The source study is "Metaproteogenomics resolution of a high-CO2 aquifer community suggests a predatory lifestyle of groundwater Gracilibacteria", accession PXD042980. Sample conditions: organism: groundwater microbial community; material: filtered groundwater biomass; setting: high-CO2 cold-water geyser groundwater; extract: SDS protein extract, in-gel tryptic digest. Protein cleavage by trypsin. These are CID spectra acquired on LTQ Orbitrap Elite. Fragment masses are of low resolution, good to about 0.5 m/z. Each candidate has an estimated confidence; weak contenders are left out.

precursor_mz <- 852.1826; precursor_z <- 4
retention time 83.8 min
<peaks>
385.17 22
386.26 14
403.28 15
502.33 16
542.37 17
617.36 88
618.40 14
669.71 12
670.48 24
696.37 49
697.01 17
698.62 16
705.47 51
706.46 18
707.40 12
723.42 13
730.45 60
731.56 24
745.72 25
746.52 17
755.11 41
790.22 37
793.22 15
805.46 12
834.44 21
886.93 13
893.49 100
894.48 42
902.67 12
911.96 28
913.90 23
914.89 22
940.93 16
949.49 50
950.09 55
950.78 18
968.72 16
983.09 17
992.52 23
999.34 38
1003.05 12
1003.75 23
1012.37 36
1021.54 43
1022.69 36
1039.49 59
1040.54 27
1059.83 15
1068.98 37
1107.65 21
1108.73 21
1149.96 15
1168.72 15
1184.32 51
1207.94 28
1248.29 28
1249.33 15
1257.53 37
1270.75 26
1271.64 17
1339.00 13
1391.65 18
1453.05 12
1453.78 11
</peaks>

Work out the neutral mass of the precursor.
Result 3404.701 Da; calc: (m/z − 1.00728) × 4.

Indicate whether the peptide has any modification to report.
No reportable modification.

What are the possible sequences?
EFAIVALHSAPSDAVAEINSLYDVYLDVQQK [confident, 99%]

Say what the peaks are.
  893.49 y7
  617.36 y5
  730.45 y6
  1039.49 b10
  1184.32 y21(2+)
  705.47 b14(2+)
  949.49 y16(2+)
  1021.54 b10-H2O
  894.48 y7 13C
  755.11 b15(2+)
  999.34 y17(2+)
  790.22 b16(2+)
  1068.98 b21(2+)
  1257.53 b24(2+)
  1012.37 b20(2+)
  1248.29 b24-H2O(2+)
  911.96 b18(2+)
  1207.94 b23(2+)
  1040.54 b10 13C
  1270.75 y10
  731.56 y6 13C
  913.90 y15(2+)
  992.52 y8
  1107.65 y9
  1391.65 b14-H2O
  542.37 b5-H2O
  1271.64 y10 13C
  502.33 y4
  968.72 b19(2+)
  403.28 y3
  618.40 y5 13C
  1339.00 b25(2+)
  1453.05 b27(2+)
  1003.05 b20-H2O(2+)
  902.67 b18-H2O(2+)
  1453.78 y12-NH3

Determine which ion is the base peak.
m/z 893.49: y7, the last 7 residues (YLDVQQK), charge 1+.